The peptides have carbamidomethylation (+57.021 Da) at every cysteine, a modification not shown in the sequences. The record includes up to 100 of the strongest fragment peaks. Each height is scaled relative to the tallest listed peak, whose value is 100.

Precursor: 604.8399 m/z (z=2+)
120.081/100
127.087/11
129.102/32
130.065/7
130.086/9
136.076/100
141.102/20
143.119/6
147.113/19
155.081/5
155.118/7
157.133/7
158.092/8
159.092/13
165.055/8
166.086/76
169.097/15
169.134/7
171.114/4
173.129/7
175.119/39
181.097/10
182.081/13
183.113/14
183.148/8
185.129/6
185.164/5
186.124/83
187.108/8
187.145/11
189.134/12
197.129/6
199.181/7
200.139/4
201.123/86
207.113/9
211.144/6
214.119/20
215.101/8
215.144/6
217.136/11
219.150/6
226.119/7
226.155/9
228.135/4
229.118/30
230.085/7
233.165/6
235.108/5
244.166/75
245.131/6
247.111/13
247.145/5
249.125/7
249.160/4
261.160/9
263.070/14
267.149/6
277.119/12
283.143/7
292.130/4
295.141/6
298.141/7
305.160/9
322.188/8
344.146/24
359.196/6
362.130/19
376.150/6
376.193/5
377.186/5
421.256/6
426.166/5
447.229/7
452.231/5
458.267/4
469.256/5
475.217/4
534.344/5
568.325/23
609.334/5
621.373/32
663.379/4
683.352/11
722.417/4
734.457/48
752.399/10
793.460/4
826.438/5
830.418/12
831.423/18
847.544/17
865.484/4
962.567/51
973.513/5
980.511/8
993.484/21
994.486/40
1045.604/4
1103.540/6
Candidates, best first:
1) VM(+15.99)DIISIVFR - near certain
PTMs: oxidation on M2
Formula: C55H93N13O15S
Monoisotopic mass: 1207.6635 Da
Error: +1.5 ppm
Matched intensity: 23%
Backbone bonds with an ion: 8 of 9
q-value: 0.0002
Ion assignments: 120.08 = imm(F), 962.57 = y8, 734.46 = y6, 175.12 = y1, 621.37 = y5, 847.54 = y7, 183.11 = b2-CH4SO, 247.11 = b2, 305.16 = y2-NH3, 158.09 = y1-NH3, 322.19 = y2, 298.14 = b3-CH4SO, 421.26 = y3, 534.34 = y4, 1045.60 = y9-CH4SO
Likely co-fragmented peptide: NVYFDVFFR, 2+, precursor 603.80. Ions: 214.12 = b2, 469.26 = y3, 568.33 = y4, 683.35 = y5, 830.42 = y6, 993.48 = y7

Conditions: Protein digestion was performed with trypsin. Precursors were fragmented using HCD; instrument: Q Exactive HF.